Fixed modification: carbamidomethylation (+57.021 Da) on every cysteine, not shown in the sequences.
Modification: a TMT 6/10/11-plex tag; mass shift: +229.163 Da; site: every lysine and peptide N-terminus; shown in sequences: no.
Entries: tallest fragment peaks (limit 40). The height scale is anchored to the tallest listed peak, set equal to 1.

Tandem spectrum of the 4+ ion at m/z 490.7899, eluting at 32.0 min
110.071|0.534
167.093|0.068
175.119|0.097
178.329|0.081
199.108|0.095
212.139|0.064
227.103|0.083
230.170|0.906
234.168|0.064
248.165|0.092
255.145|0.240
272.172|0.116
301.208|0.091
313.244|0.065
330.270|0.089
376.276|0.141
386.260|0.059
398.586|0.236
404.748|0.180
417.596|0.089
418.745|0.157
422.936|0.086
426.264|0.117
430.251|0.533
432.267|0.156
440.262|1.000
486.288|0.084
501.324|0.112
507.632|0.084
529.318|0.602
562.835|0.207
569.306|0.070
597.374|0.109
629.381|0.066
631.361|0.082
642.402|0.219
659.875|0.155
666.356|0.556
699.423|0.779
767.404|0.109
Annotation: 110.07 [imm H] | 175.12 [y1] | 199.11 [int TP] | 227.10 [int PE] | 230.17 [tag ion] | 255.15 [y2-17] | 272.17 [y2] | 301.21 [b1] | 398.59 [b7(3+)] | 418.75 [b6(2+)] | 430.25 [b2] | 432.27 [b8(3+)] | 440.26 [y4] | 486.29 [prec-18(4+)] | 501.32 [a3] | 507.63 [b10(3+)] | 529.32 [b3] | 562.84 [y8(2+)] | 569.31 [y5] | 597.37 [b7(2+)] | 631.36 [y9(2+)] | 642.40 [b4] | 659.88 [y10(2+)] | 666.36 [y6] | 699.42 [b5] | 767.40 [y7]
Best match: AEVLGHKTPEPAPR
How sure: 99%
Close rivals: none close
Modified residues: only the fixed ones
Elemental formula: C82[13C]8H148N22[15N]2O24
Theoretical neutral mass: 1959.1307 Da
Intensity explained: 85%
Bond coverage: 12 of 13
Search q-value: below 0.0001
Protein match: Septin-9 (SEPTIN9, Q9UHD8)
Residues: 135-148
Taxon: Homo sapiens
Observed mass: 1959.130 Da
Order not fixed by the main ion series: P11-A12

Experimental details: Sample species: Homo sapiens. Recorded for this sample: material: cultured cells. Protein cleavage by trypsin. Instrument: Orbitrap Fusion Lumos; fragmentation: HCD.